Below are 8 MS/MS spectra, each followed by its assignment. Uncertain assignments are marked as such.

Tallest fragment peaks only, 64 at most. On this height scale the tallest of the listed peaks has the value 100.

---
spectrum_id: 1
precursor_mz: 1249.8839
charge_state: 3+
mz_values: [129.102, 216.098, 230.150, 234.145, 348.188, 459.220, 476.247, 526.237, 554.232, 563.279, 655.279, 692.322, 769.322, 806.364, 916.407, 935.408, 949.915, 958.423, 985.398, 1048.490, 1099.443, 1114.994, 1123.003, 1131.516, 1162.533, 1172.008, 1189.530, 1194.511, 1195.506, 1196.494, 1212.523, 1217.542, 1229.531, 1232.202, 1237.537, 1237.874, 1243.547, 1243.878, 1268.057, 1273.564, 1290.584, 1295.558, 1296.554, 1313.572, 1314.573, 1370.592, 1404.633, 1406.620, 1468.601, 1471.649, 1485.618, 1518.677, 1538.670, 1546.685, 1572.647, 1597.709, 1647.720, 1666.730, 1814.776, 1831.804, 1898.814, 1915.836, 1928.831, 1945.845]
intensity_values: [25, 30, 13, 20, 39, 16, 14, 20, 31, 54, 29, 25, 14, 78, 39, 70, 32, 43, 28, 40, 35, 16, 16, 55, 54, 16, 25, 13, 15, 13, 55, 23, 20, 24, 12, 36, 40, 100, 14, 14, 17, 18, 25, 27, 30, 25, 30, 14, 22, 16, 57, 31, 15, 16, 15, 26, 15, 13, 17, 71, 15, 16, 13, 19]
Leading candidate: NTSNHTNSENLTGN[+0.9840]STKNPSENNQNLENESQNSK via the M+1 peak 0.99
Fragment assignments: 129.102 y1-18 | 216.098 b2 | 230.150 int. TK | 234.145 y2 | 348.188 y3 | 459.220 y4-17 | 476.247 y4 | 526.237 a5 | 554.232 b5 | 563.279 y5 | 655.279 b6 | 692.322 y6 | 769.322 b7 | 806.364 y7 | 916.407 y16(2+) | 935.408 y8 | 949.915 b18-17(2+) | 958.423 b18(2+) | 985.398 b9 | 1048.490 y9 | 1099.443 b10 | 1114.994 b21(2+) | 1123.003 y20-17(2+) | 1131.516 y20(2+) | 1162.533 y10 | 1172.008 b22(2+) | 1194.511 b11-18 | 1195.506 b11-17 | 1196.494 b11-17 13C | 1212.523 b11 | 1217.542 y22(2+) | 1243.547 p-18(3+) | 1243.878 p-17(3+) | 1268.057 y23(2+) | 1273.564 y11-17 | 1290.584 y11 | 1295.558 b12-18 | 1296.554 b12-17 | 1313.572 b12 | 1314.573 b12 13C | 1370.592 b13 | 1404.633 y12 | 1406.620 b26(2+) | 1468.601 b14-17 | 1485.618 b14 | 1518.677 y13 | 1546.685 y28(2+) | 1572.647 b15 | 1647.720 y14 | 1814.776 y16-17 | 1831.804 y16 | 1898.814 b18-17 | 1915.836 b18 | 1928.831 y17-17 | 1945.845 y17

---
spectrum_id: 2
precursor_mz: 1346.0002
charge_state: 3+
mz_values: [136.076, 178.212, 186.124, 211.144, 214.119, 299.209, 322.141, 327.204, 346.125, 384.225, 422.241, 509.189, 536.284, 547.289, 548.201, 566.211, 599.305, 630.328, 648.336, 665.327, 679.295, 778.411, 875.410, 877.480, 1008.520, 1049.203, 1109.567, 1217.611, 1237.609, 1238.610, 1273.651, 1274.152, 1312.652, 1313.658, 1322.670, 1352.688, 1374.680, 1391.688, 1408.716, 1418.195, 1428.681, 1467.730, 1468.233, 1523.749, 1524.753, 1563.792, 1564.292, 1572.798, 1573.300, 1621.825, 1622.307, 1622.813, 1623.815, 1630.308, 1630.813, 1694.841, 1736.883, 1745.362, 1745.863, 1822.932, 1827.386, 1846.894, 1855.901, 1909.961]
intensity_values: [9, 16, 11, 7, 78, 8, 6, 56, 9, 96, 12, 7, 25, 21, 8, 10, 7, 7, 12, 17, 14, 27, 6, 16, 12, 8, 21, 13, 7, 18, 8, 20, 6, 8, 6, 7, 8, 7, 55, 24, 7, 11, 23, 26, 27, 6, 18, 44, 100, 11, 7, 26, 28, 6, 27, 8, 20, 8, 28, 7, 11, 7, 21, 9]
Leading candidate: [+42.0106]-GILGYTEDPIVSSDIKGN[+0.9840]SHSSIVDGLETMVLENGFAK 0.55; alternatively [+42.0106]-GILGYTEDPIVSSDIKGNSHSSIVDGLETMVLENGFAK via the M+1 peak 0.30
Fragment assignments under the best match: 136.076 immonium Y | 186.124 int. KG | 211.144 int. PI | 299.209 int. IKG | 322.141 int. GYT | 346.125 int. TED | 422.241 y4 | 509.189 int. YTED | 536.284 y5 | 599.305 int. PIVSSD | 665.327 y6 | 778.411 y7 | 877.480 y8 | 1008.520 y9 | 1109.567 y10 | 1217.611 y23(2+) | 1237.609 y35(3+) | 1238.610 y11 | 1274.152 y24(2+) | 1374.680 b13 | 1391.688 y13-17 | 1408.716 y13 | 1468.233 y28(2+) | 1523.749 y14 | 1524.753 y29(2+) | 1564.292 y30-18(2+) | 1573.300 y30(2+) | 1622.307 y31-17(2+) | 1622.813 y15 | 1623.815 y15 13C | 1630.813 y31(2+) | 1745.863 y33(2+) | 1822.932 y17 | 1827.386 y34(2+) | 1846.894 y35-18(2+) | 1855.901 y35(2+) | 1909.961 y18

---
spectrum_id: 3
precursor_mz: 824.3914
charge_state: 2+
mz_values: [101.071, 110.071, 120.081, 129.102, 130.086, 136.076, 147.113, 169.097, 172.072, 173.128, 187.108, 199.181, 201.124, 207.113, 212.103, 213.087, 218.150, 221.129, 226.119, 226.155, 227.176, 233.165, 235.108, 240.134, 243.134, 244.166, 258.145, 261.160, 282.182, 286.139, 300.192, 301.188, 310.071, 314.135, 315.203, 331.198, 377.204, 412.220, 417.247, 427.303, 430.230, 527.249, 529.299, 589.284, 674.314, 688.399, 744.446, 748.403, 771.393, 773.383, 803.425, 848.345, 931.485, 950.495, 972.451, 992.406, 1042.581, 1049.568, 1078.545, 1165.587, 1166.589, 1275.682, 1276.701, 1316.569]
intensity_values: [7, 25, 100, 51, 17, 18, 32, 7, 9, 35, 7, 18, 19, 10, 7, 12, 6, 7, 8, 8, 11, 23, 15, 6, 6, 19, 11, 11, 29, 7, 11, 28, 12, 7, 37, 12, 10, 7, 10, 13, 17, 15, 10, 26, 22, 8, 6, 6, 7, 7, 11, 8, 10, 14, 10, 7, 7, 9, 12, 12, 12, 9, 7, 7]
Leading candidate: [+42.0106]-W[+15.9949]VN[+0.9840]M[+15.9949]IESGIIDPAK 0.85
Fragment assignments: 129.102 y1-18 | 130.086 y1-17 | 147.113 y1 | 201.124 y2-17 | 218.150 y2 | 315.203 y3 | 412.220 y4-18 | 430.230 y4 | 848.345 b6 | 992.406 b8 | 1042.581 y10 | 1316.569 b11-17

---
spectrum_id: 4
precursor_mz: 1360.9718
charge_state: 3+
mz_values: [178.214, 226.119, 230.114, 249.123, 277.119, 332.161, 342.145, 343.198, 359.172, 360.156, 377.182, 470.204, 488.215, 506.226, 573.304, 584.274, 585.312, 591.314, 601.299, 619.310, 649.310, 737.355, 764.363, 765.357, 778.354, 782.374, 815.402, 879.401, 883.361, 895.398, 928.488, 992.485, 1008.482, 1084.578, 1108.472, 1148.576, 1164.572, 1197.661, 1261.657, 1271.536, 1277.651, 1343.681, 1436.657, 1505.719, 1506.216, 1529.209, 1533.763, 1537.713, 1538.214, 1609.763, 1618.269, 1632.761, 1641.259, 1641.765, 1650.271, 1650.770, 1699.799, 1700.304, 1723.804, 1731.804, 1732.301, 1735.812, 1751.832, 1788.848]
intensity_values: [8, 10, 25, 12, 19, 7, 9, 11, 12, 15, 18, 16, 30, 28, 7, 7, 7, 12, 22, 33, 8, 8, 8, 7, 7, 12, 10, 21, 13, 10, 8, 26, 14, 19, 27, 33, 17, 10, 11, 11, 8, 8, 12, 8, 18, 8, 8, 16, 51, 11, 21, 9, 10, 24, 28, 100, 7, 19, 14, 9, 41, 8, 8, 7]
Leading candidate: none found

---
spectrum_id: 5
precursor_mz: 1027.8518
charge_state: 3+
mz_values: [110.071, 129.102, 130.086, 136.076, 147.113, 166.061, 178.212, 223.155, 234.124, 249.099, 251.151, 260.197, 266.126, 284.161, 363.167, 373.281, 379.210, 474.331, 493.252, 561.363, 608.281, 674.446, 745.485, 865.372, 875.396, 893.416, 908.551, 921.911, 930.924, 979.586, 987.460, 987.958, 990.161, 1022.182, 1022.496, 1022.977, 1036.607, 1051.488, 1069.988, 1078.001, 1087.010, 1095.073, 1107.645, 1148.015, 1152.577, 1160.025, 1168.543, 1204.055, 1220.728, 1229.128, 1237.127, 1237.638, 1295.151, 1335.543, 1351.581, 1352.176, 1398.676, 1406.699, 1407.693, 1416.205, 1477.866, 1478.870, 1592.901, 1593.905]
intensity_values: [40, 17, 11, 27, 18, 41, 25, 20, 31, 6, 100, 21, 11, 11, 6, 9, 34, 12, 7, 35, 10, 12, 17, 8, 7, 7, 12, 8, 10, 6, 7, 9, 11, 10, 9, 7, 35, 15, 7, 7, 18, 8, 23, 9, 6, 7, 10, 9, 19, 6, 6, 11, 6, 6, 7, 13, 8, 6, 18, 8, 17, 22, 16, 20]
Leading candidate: no peptide assigned

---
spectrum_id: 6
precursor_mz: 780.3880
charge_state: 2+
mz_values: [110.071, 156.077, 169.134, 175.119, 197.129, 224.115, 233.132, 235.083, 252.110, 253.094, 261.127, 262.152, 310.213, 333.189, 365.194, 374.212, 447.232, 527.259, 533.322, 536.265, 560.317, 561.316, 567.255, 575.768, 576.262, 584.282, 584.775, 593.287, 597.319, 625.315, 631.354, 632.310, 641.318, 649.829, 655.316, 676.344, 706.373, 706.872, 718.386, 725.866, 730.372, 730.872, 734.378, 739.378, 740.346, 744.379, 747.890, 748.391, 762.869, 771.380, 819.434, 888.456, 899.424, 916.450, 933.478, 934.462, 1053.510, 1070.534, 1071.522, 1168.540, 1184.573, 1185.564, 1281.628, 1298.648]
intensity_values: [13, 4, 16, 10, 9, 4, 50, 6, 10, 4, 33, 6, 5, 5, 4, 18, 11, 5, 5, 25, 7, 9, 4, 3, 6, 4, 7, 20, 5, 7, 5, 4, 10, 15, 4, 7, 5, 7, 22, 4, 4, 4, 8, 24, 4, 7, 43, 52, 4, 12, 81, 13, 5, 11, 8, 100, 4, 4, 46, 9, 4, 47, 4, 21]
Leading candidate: M[+15.9949]IINHN[+0.9840]TSAINASR via the M+1 peak 0.99
Fragment assignments: 110.071 immonium H | 175.119 y1 | 197.129 b2-64 | 224.115 int. NH-28 | 233.132 a2 | 252.110 int. NH | 253.094 int. HN[+0.9840] | 261.127 b2 | 262.152 y2 | 310.213 b3-64 | 333.189 y3 | 365.194 int. INH | 374.212 b3 | 447.232 y4 | 527.259 y10-18(2+) | 536.265 y10(2+) | 560.317 y5 | 561.316 b5-64 | 584.282 y11-18(2+) | 584.775 y11-17(2+) | 593.287 y11(2+) | 597.319 a5 | 625.315 b5 | 631.354 y6 | 641.318 y12-17(2+) | 649.829 y12(2+) | 676.344 b6-64 | 706.373 y13(2+) | 706.872 y13(2+) 13C | 718.386 y7 | 740.346 b6 | 747.890 p-64(2+) | 748.391 p-64(2+) 13C | 771.380 p-17(2+) | 819.434 y8 | 916.450 y9-18 | 934.462 y9 | 1053.510 y10-18 | 1071.522 y10 | 1168.540 y11-17 | 1185.564 y11 | 1281.628 y12-17 | 1298.648 y12

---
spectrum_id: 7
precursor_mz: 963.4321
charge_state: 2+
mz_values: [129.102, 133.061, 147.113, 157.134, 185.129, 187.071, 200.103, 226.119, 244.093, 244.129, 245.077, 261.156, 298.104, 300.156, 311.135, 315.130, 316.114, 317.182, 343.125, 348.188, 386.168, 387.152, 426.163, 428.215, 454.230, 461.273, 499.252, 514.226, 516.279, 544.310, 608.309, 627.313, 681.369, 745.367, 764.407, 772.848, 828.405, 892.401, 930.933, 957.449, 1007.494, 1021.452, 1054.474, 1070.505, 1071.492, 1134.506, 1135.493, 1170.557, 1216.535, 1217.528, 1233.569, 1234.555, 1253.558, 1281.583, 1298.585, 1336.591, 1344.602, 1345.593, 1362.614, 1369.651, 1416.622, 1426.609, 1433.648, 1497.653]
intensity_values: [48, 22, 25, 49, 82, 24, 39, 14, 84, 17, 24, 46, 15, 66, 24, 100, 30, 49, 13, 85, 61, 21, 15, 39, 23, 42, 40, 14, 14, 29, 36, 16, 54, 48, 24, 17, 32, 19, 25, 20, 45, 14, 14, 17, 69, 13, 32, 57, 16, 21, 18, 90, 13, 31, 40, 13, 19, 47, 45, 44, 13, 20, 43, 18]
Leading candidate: IADQAQYNQ[+0.9840]M[+15.9949]HM[+15.9949]LSNK via the M+1 peak 0.70; alternatively IADQAQYN[+0.9840]QM[+15.9949]HM[+15.9949]LSNK via the M+1 peak 0.30
Fragment assignments under the best match: 129.102 y1-18 | 147.113 y1 | 157.134 a2 | 185.129 b2 | 244.129 y2-17 | 261.156 y2 | 300.156 b3 | 315.130 int. ADQ | 348.188 y3 | 386.168 int. ADQA | 428.215 b4 | 461.273 y4 | 499.252 b5 | 544.310 y5-64 | 608.309 y5 | 627.313 b6 | 681.369 y6-64 | 745.367 y6 | 828.405 y7-64 | 892.401 y7 | 930.933 p-64(2+) | 957.449 y8-64 | 1021.452 y8 | 1071.492 y9-64 | 1135.493 y9 | 1234.555 y10-64 | 1253.558 b11-64 | 1362.614 y11-64 | 1426.609 y11 | 1433.648 y12-64 | 1497.653 y12

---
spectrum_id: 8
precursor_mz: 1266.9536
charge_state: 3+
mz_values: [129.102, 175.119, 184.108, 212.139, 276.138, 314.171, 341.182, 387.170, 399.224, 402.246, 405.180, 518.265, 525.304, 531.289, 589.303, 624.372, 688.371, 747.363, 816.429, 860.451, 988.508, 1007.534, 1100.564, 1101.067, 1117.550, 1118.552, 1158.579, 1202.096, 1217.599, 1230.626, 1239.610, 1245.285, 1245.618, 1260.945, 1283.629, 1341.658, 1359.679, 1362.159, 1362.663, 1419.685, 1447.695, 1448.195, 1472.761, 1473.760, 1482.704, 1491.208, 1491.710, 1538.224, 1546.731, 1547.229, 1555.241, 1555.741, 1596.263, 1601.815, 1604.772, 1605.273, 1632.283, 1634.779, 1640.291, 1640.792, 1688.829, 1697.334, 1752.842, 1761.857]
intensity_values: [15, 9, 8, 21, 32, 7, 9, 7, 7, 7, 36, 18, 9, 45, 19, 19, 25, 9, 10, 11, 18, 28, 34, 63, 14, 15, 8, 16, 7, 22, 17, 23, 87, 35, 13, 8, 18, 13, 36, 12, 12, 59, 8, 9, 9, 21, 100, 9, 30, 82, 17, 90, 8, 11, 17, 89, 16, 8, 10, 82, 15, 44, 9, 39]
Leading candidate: unknown

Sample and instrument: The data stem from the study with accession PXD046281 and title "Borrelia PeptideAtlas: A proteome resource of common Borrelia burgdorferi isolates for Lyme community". The analysed material came from Borreliella burgdorferi. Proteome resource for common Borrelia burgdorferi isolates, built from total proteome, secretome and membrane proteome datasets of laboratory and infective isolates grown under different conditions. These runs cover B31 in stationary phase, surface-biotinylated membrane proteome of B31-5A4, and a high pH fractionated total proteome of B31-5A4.